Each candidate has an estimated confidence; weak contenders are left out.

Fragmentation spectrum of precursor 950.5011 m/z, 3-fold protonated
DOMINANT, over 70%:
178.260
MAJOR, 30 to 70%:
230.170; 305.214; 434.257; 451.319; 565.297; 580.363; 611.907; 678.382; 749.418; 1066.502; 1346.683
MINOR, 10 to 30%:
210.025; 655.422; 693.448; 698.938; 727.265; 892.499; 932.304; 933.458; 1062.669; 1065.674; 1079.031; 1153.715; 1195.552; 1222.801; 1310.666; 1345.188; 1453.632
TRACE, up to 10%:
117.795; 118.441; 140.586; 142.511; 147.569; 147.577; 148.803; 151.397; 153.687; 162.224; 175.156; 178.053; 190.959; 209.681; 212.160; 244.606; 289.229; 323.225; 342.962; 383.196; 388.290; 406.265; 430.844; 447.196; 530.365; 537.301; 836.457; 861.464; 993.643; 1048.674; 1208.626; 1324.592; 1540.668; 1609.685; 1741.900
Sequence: (tmtpro)-EMLASDDEEESSPK(tmtpro)IEK(tmtpro) (99%)
Calculated monoisotopic mass: 2848.4834 Da | Error: -0.7 ppm | Bond coverage: 14 of 16 | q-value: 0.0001 | Order taken from the database: P13-K14
Marked peaks:
y1: 451.319
y2: 580.363
y3: 693.448
y5: 1222.801
y5++: 611.907
y6++: 655.422
y7++: 698.938
y10++: 892.499
y16++: 1208.626
b1: 434.257
b2: 565.297
b3: 678.382
b4: 749.418
b5: 836.457
b7: 1066.502
b8: 1195.552
b9: 1324.592
b10: 1453.632
b11: 1540.668
b14++: 1079.031
b12-H2O: 1609.685
a1: 406.265
a2: 537.301
int PK(tmtpro): 530.365
cleaved tag: 305.214

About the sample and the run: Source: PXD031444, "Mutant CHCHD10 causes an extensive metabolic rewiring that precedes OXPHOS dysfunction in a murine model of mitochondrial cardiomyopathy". The specimen is from Mus musculus. Experimental condition: material: heart. Digestion protease: trypsin. The measurements used Orbitrap Fusion Lumos as the mass spectrometer and HCD for fragmentation.